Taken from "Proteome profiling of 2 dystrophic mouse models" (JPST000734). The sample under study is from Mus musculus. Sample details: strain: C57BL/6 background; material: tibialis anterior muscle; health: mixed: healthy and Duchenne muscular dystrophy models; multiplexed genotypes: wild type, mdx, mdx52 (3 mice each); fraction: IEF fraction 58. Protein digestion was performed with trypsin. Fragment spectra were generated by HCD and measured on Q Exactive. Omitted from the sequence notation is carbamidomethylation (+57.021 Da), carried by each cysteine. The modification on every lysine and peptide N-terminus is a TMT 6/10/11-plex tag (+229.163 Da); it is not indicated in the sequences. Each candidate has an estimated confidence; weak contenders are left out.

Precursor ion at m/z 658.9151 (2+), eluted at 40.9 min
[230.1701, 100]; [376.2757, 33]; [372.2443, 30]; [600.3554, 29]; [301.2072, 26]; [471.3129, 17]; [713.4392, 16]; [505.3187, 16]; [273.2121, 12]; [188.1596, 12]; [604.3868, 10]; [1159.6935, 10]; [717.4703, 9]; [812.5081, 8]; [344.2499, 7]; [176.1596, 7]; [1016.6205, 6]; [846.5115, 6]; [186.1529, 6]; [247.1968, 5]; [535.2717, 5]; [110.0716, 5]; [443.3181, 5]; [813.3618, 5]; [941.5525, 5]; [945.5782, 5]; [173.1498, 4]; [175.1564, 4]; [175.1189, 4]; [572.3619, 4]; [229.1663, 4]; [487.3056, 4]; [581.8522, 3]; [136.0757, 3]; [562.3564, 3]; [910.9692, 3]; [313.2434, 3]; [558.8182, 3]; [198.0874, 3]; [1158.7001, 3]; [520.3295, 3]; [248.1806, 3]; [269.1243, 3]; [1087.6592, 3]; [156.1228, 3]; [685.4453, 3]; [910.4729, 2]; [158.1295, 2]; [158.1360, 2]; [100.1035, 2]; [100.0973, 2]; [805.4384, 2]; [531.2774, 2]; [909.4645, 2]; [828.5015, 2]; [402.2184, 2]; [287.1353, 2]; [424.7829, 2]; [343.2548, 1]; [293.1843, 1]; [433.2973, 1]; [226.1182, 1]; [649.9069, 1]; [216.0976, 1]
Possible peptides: {"AAVELVEK": "99%"}
Chemical formula: C54[13C]8H107N11[15N]2O17; Monoisotopic mass: 1315.8117 Da; Error: +3.0 ppm; Bonds covered: 7 of 7; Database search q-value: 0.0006; Source protein: Monofunctional C1-tetrahydrofolate synthase, mitochondrial (Mthfd1l, Q3V3R1); Position in protein: 205-212; Taxon: Mus musculus; Neutral mass: 1315.816 Da; Residues the ladder does not order: none
Ion assignments:
mz,ion
376.28,y1
505.32,y2
604.39,y3
717.47,y4
846.51,y5
945.58,y6
1016.62,y7
301.21,b1
372.24,b2
471.31,b3
600.36,b4
713.44,b5
812.51,b6
941.55,b7
487.31,y2-H2O
828.50,y5-H2O
273.21,a1
344.25,a2
443.32,a3
572.36,a4
685.45,a5
649.91,precursor-H2O++
230.17,tag ion